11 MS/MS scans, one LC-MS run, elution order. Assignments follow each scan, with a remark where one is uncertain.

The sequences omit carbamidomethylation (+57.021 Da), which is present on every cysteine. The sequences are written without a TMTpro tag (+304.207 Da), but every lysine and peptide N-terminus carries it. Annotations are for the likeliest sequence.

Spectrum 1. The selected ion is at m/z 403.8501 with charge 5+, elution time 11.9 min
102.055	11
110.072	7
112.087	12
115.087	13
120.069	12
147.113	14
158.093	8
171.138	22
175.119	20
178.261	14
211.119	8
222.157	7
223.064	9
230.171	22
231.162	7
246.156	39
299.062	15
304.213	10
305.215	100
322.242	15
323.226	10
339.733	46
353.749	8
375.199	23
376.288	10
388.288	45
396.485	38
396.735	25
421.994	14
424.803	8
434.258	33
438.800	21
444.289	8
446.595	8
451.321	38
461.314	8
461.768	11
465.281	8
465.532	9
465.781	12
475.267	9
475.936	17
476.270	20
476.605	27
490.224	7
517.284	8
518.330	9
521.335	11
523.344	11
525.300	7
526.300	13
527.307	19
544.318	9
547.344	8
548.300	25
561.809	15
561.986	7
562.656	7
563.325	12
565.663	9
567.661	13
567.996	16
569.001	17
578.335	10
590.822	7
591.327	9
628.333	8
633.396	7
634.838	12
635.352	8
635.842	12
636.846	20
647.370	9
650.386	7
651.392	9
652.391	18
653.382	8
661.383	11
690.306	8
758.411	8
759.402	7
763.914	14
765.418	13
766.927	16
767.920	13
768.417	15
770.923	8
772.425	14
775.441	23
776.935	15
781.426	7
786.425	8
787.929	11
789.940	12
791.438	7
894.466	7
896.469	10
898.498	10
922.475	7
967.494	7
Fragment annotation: none made
Peptide: none found
Measured neutral mass: 2014.214 Da

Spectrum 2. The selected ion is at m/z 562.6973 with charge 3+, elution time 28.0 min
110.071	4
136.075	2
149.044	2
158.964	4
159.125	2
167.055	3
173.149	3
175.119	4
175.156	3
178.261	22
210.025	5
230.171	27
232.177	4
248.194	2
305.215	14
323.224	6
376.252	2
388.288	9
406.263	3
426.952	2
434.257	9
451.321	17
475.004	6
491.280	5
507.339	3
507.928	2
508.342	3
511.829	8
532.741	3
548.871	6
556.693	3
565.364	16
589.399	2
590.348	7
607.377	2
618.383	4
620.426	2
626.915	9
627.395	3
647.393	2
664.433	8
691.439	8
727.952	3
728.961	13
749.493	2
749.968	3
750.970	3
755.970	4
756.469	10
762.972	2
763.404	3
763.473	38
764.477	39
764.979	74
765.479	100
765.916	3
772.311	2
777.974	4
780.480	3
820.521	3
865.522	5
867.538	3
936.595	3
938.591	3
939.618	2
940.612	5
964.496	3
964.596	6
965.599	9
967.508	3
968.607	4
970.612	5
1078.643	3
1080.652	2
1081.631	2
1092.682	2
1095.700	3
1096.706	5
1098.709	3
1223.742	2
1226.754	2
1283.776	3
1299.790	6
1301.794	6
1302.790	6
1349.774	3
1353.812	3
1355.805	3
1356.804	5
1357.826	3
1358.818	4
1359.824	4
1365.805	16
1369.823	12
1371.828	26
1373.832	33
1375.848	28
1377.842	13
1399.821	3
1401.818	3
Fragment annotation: 451.32: y_1, 565.36: y_2, 664.43: y_3, 548.87: y_4^2+, 626.92: y_6^2+, 434.26: b_1, 491.28: b_2, 590.35: b_3, 511.83: b_4^2+, 618.38: b_6^2+, 406.26: a_1, 556.69: p-H2O^3+, 305.22: cleaved tag
Peptide: EGVKVNK [90%]
Elemental formula: C57[13C]21H135N13[15N]6O20; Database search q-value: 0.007; Measured neutral mass: 1685.070 Da

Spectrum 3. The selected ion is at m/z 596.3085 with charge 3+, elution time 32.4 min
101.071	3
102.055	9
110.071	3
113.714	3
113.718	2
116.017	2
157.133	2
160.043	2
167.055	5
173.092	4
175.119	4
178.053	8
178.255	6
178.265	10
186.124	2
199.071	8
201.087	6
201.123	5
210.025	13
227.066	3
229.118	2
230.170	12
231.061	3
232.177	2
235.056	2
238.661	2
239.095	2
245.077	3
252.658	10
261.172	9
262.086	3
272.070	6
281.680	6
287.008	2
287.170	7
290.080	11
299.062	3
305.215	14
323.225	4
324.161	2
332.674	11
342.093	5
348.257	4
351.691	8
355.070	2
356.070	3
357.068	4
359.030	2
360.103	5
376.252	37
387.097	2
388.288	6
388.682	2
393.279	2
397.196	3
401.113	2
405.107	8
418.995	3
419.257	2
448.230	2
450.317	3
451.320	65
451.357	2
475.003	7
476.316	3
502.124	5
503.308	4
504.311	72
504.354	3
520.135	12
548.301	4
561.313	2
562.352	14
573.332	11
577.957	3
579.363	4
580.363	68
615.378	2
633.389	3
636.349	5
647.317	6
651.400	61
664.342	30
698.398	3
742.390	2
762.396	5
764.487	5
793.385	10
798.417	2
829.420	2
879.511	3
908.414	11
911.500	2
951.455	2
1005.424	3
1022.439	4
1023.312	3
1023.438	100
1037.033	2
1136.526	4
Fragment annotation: 451.32: y_1, 580.36: y_2, 651.40: y_3, 764.49: y_4, 879.51: y_5, 376.25: b_1, 504.31: b_2, 664.34: b_3, 793.39: b_4, 908.41: b_5, 1023.44: b_6, 1136.53: b_7, 562.35: y_2-H2O, 281.68: y_2-H2O^2+, 633.39: y_3-H2O, 647.32: b_3-NH3, 1005.42: b_6-H2O, 348.26: a_1, 476.32: a_2, 636.35: a_3, 173.09: int AE-CO, 201.09: int AE, 201.12: int DL-CO, 227.07: int ED-H2O, 229.12: int DL, 231.06: int DD, 245.08: int ED, 262.09: int CE-CO, 272.07: int CE-H2O, 290.08: int CE, 342.09: int EDD-H2O, 360.10: int EDD, 387.10: int CED-H2O, 405.11: int CED, 520.14: int CEDD, 101.07: immonium Q, 102.06: immonium E, 305.22: cleaved tag
Peptide: AQCEDDLAEK [99%]
Elemental formula: C62[13C]14H125N15[15N]4O27S; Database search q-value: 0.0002; Measured neutral mass: 1785.904 Da

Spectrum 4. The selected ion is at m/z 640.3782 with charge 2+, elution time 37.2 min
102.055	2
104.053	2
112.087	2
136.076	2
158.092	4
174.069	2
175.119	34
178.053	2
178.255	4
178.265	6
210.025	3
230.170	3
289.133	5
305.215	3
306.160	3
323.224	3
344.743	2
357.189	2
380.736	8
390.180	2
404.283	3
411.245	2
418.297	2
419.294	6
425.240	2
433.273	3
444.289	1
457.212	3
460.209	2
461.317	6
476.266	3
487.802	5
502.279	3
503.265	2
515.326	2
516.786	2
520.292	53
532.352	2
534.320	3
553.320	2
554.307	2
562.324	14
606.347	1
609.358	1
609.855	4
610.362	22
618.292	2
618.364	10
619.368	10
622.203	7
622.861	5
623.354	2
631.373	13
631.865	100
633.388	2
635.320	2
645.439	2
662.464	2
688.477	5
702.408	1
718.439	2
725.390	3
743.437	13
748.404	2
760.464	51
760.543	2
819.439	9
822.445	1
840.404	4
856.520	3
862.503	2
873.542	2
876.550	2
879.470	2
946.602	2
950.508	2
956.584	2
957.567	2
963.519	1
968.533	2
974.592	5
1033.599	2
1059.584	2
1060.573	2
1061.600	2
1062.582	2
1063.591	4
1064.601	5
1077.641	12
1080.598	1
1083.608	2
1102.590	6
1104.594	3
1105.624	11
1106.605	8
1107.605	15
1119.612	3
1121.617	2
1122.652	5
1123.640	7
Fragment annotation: 175.12: y_1, 306.16: y_2, 520.29: y_4, 635.32: y_5, 748.40: y_6, 819.44: y_7, 461.32: b_1, 532.35: b_2, 645.44: b_3, 760.46: b_4, 380.74: b_4^2+, 873.54: b_5, 974.59: b_6, 487.80: b_6^2+, 1105.62: b_7, 553.32: b_7^2+, 158.09: y_1-NH3, 289.13: y_2-NH3, 390.18: y_3-NH3, 502.28: y_4-H2O, 503.27: y_4-NH3, 618.29: y_5-NH3, 515.33: b_2-NH3, 743.44: b_4-NH3, 856.52: b_5-NH3, 956.58: b_6-H2O, 957.57: b_6-NH3, 946.60: a_6, 1077.64: a_7, 631.37: p-H2O^2+, 631.87: p-NH3^2+, 104.05: immonium M, 112.09: immonium R-NH3, 305.22: cleaved tag
Peptide: RALDLTMR [99%]
Elemental formula: C48[13C]7H99N15[15N]2O15S; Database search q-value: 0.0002; Measured neutral mass: 1278.742 Da

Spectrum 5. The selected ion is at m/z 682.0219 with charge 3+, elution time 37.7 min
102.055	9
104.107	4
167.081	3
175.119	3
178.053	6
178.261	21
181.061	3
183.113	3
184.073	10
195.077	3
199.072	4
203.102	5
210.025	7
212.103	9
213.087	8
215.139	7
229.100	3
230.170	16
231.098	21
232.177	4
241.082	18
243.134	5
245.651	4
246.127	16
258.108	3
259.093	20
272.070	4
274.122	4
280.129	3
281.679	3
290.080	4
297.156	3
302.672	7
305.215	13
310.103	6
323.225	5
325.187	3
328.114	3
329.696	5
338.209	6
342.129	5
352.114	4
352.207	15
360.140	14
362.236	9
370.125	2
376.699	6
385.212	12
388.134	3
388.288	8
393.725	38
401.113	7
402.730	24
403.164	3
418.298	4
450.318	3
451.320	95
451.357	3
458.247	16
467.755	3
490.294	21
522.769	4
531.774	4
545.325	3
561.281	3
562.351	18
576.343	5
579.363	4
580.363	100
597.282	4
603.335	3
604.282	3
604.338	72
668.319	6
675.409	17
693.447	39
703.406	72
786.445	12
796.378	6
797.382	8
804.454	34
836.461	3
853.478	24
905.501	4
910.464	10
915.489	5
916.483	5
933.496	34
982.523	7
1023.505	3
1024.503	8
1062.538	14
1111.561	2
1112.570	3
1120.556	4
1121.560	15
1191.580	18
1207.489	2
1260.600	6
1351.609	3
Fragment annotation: 451.32: y_1, 580.36: y_2, 693.45: y_3, 853.48: y_4, 982.52: y_5, 1111.56: y_6, 362.24: b_1, 490.29: b_2, 604.34: b_3, 703.41: b_4, 804.45: b_5, 933.50: b_6, 1062.54: b_7, 1191.58: b_8, 1351.61: b_9, 562.35: y_2-H2O, 281.68: y_2-H2O^2+, 786.45: b_5-H2O, 915.49: b_6-H2O, 576.34: a_3, 675.41: a_4, 905.50: a_6, 203.10: int TE-CO, 213.09: int TE-H2O, 215.14: int LE-CO, 231.10: int TE, 241.08: int EE-H2O, 243.13: int LE, 246.13: int CL-CO, 259.09: int EE, 272.07: int EC-H2O, 274.12: int CL, 290.08: int EC, 342.13: int TEE-H2O, 360.14: int TEE, 370.13: int EEE-H2O, 388.13: int EEE, 403.16: int ECL, 102.06: immonium E, 305.22: cleaved tag, 1112.57: y_6 13C
Peptide: GQNVTEEECLEK [99%]
Elemental formula: C73[13C]14H144N18[15N]4O31S; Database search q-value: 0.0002; Measured neutral mass: 2043.044 Da

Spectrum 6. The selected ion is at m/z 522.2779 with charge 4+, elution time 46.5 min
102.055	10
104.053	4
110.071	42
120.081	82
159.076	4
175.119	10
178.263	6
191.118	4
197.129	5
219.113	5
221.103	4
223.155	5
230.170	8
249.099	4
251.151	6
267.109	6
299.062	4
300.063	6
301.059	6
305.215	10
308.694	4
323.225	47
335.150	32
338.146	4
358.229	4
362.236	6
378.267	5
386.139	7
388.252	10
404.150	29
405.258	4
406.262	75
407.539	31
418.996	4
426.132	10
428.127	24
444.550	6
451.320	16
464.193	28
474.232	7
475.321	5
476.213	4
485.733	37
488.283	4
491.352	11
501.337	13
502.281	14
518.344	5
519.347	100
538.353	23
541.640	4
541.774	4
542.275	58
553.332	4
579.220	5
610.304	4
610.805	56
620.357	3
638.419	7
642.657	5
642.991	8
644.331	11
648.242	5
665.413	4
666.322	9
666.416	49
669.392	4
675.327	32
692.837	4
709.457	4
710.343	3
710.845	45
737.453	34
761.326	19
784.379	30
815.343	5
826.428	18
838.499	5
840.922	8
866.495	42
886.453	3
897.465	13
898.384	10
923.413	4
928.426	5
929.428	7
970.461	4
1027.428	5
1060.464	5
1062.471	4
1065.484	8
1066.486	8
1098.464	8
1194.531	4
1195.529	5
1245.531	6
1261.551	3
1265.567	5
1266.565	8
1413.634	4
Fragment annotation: 451.32: y_1, 826.43: y_4, 710.85: y_9^2+, 784.38: y_10^2+, 840.92: y_11^2+, 406.26: b_1, 519.35: b_2, 666.42: b_3, 501.34: b_2-H2O, 378.27: a_1, 491.35: a_2, 638.42: a_3, 102.06: immonium E, 104.05: immonium M, 120.08: immonium F, 305.22: cleaved tag
Peptide: TIFM(+15.99)GYLNMEDK [35%]
Measured neutral mass: 2085.082 Da

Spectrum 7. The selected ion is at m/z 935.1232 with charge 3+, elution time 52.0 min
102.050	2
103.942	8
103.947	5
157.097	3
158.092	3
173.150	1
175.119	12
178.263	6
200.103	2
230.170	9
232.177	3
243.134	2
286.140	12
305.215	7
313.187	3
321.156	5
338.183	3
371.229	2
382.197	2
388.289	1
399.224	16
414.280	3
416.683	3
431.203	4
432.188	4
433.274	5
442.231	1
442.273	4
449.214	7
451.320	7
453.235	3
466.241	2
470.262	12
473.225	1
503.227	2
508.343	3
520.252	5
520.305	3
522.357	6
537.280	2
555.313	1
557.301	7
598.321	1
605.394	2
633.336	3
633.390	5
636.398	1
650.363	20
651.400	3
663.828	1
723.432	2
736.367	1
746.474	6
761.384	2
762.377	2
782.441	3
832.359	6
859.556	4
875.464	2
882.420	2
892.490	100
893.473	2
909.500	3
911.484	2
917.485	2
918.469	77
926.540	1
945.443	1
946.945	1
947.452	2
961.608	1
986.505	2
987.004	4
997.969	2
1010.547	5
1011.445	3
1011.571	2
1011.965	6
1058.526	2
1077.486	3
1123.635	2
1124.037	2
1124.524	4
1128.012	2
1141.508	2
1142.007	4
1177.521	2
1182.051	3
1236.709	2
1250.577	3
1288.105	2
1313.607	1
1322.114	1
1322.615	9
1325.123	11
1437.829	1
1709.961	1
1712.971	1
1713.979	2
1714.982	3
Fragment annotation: 451.32: y_1, 522.36: y_2, 651.40: y_3, 782.44: y_4, 911.48: y_5, 986.51: y_13^2+, 1124.04: y_15^2+, 442.27: b_1, 557.30: b_2, 832.36: b_4, 416.68: b_4^2+, 945.44: b_5, 473.23: b_5^2+, 1058.53: b_6, 736.37: b_9^2+, 882.42: b_11^2+, 946.95: b_12^2+, 1141.51: b_15^2+, 633.39: y_3-H2O, 893.47: y_5-H2O, 663.83: b_8-NH3^2+, 414.28: a_1, 305.22: cleaved tag, 947.45: b_12^2+ 13C, 987.00: y_13^2+ 13C, 1142.01: b_15^2+ 13C
Peptide: HDCDLLREQYEEEMEAK [90%]
Elemental formula: C106[13C]14H189N27[15N]4O41S2; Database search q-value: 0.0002; Measured neutral mass: 2802.348 Da

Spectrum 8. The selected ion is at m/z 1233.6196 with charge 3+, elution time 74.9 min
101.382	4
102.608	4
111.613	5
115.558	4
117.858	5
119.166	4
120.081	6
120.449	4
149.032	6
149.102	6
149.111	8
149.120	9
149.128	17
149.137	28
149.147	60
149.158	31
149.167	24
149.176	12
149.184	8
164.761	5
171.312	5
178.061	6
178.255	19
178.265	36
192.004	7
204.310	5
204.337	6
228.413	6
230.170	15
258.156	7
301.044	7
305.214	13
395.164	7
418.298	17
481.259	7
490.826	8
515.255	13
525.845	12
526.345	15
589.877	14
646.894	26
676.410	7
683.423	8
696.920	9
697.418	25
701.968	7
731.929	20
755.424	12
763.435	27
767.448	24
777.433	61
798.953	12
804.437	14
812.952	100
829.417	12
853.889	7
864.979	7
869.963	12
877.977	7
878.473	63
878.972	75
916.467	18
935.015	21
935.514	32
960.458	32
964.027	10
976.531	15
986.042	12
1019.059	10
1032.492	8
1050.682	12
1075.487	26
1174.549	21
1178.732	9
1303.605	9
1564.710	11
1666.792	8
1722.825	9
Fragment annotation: 418.30: b_1, 1050.68: b_4, 525.85: b_4^2+, 1178.73: b_5, 589.88: b_5^2+, 646.89: b_6^2+, 697.42: b_7^2+, 777.43: b_8^2+, 812.95: b_9^2+, 878.47: b_10^2+, 935.02: b_11^2+, 960.46: y_8-CH4SO, 1075.49: y_9-CH4SO, 1174.55: y_10-CH4SO, 1564.71: y_13-CH4SO, 804.44: b_9-NH3^2+, 869.96: b_10-NH3^2+, 976.53: b_12-H2O^2+, 120.08: immonium F, 305.21: cleaved tag, 526.35: b_4^2+ 13C, 878.97: b_10^2+ 13C, 935.51: b_11^2+ 13C
Peptide: LKEAQNTCAMLTTFNEVDM(+15.99)SNIQEMR [50%]; LKEAQNTCAMLTTFNEVDMSNIQEM(+15.99)R [40%]
Measured neutral mass: 3697.837 Da

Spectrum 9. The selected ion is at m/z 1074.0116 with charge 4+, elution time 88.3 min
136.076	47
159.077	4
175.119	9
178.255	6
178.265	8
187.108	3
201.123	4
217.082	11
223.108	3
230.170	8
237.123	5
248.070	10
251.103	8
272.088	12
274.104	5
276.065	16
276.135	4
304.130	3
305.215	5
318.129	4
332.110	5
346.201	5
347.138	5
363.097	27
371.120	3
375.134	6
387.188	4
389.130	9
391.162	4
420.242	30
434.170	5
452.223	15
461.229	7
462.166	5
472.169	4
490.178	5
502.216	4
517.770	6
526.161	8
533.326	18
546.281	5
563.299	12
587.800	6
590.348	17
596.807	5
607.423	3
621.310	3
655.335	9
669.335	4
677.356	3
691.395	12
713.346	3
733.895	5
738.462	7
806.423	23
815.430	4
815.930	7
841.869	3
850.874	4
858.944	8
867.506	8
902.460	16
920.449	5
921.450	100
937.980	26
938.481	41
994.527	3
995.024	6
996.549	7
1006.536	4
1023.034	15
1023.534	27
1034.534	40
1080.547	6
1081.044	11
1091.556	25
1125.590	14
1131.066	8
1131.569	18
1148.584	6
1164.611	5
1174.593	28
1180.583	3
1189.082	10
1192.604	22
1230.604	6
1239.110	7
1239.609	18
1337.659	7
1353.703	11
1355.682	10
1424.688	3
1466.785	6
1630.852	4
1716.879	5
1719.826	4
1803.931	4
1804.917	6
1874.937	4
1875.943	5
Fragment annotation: 175.12: y_1, 607.42: y_2, 738.46: y_3, 867.51: y_4, 996.55: y_5, 1125.59: y_6, 563.30: y_6^2+, 1353.70: y_8, 677.36: y_8^2+, 1466.79: y_9, 733.90: y_9^2+, 815.43: y_10^2+, 1716.88: y_11, 858.94: y_11^2+, 902.46: y_12^2+, 1874.94: y_13, 937.98: y_13^2+, 994.53: y_14^2+, 1023.03: y_15^2+, 1080.55: y_16^2+, 1131.07: y_17^2+, 1239.11: y_19^2+, 420.24: b_1, 533.33: b_2, 590.35: b_3, 691.40: b_4, 806.42: b_5, 921.45: b_6, 1034.53: b_7, 1091.56: b_8, 1192.60: b_9, 1230.60: y_19-NH3^2+, 1174.59: b_9-H2O, 1337.66: b_10-H2O, 1424.69: b_11-H2O, 1006.54: a_7, 1164.61: a_9, 159.08: int GT, 201.12: int VT, 217.08: int TD, 223.11: int YS-CO, 248.07: int SC, 251.10: int YS, 274.10: int GTD, 276.07: int CD, 318.13: int TDT, 332.11: int TDD, 363.10: int SCD, 375.13: int CDV, 387.19: int LGTD, 389.13: int GTDD, 462.17: int SCDV, 526.16: int YSCD, 136.08: immonium Y, 305.22: cleaved tag, 815.93: y_10^2+ 13C, 938.48: y_13^2+ 13C, 995.02: y_14^2+ 13C, 1023.53: y_15^2+ 13C, 1081.04: y_16^2+ 13C, 1131.57: y_17^2+ 13C, 1239.61: y_19^2+ 13C, 1875.94: y_13 13C
Peptide: DLGTDDLGTYSCDVTDTDGIASSYLIDEEEMKR [99%]
Elemental formula: C168[13C]14H288N40[15N]4O70S2; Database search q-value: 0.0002; Measured neutral mass: 4292.017 Da

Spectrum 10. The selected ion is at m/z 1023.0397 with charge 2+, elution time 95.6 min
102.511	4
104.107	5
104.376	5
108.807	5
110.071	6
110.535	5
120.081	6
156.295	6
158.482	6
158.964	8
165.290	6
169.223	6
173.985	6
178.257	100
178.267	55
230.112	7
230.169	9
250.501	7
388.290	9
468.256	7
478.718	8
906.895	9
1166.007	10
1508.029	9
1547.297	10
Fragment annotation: none made
Peptide: no confident match
Measured neutral mass: 2044.065 Da

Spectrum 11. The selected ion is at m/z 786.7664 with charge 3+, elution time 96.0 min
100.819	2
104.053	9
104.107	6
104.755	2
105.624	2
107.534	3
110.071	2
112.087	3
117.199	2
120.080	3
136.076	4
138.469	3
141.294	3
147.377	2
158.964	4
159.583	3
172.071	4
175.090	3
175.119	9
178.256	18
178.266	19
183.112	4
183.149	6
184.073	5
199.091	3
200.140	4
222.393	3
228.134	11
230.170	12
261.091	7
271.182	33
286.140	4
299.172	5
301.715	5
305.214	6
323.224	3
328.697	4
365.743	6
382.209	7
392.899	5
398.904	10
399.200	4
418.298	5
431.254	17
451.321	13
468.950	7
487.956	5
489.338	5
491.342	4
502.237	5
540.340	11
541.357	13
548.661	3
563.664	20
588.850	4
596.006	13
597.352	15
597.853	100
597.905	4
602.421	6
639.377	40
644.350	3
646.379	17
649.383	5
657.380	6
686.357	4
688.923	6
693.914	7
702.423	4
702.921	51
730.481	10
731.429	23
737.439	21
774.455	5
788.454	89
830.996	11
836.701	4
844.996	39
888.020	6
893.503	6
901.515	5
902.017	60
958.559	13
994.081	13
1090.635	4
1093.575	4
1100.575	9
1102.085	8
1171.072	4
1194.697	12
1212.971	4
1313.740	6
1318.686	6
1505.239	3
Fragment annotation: 175.12: y_1, 541.36: y_4, 271.18: y_4^2+, 328.70: y_5^2+, 489.34: b_2, 602.42: b_3, 730.48: b_4, 104.05: immonium M, 112.09: immonium R-NH3, 305.21: cleaved tag
Peptide: ALLQMVEVAGAAEDDPLRR [45%]
Measured neutral mass: 2357.277 Da

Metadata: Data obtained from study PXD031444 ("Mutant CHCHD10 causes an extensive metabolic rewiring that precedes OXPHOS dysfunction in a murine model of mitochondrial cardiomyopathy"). The biological source of the sample is Mus musculus. The sample: material: heart. The protease here was trypsin. Note that the data were acquired on Orbitrap Fusion Lumos with HCD fragmentation.